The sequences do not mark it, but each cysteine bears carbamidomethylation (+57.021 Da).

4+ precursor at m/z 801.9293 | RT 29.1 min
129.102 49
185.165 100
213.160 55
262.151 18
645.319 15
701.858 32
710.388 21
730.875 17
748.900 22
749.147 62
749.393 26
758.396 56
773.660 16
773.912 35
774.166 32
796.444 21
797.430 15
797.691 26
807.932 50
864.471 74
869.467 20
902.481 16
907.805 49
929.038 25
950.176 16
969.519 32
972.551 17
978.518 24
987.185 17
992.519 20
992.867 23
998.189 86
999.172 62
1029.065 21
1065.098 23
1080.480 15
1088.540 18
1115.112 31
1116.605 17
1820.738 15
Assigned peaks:
262.151,y2
645.319,y12++
701.858,y13++
758.396,y14++
807.932,y15++
864.471,y16++
1029.065,y19++
1115.112,y21++
950.176,y26+++
998.189,y28+++
773.660,y29++++
213.160,b2
749.393,y14-H2O++
730.875,b14-NH3++
185.165,a2
797.430,parent-H2O++++
773.912,y29++++ iso1
774.166,y29++++ iso2
Top hit: IVSGKDYNVTANSKLVIITAGARQQEGESR - 90%
Mods: none | Theoretical neutral mass: 3203.6899 Da | Mass error: -0.5 ppm | Share of listed intensity explained: 54% | Bond coverage: 11 of 29 | Organism: Homo sapiens | Observed mass: 3203.688 Da | Stretches of unproven order: S3-G4, K5-V9, T10-A11, N12-K14, T19-E28, S29-R30

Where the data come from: This sample is of Homo sapiens origin. The digestion used trypsin. The peptide ions were fragmented by HCD.